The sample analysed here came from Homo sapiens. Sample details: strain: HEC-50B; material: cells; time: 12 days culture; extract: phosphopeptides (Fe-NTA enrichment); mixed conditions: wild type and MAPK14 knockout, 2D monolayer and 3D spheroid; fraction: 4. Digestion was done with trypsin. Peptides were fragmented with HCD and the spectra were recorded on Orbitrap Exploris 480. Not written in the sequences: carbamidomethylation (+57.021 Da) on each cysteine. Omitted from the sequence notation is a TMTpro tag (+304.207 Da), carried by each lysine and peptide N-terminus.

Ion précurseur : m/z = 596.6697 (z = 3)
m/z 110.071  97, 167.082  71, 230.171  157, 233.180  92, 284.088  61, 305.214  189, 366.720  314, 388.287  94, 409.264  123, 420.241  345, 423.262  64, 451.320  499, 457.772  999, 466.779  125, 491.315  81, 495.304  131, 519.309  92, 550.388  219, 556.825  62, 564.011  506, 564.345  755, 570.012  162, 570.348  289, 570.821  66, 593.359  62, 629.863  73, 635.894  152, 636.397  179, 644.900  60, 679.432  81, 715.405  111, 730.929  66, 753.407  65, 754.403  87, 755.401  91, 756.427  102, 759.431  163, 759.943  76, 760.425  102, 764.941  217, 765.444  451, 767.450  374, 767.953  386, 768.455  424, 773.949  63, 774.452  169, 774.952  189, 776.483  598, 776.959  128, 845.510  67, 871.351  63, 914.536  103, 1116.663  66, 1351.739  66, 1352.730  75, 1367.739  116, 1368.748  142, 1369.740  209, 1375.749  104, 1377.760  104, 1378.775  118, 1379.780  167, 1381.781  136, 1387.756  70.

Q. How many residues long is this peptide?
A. Peptide length = 10 residues.

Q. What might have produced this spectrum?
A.
* DVGRLS[+79.9663]PEVK, probability 0.99

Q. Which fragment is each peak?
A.
y1 451.320
y2 550.388
y3 679.432
y4 776.483
y9 1368.748
b1 420.241
b2 519.309
b4^2 366.720
b5 845.510
b5^2 423.262
y9-17 1351.739
y9-98^2 635.894
b4-17 715.405
b6-98 914.536
b6-98^2 457.772
b8-98^2 570.821
a2 491.315
prec-98^3 564.011
intact tag 305.214
prec-98^3 iso1 564.345
y9-98^2 iso1 636.397
y9 iso1 1369.740

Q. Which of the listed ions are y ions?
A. y1, y2, y3, y4 and y9.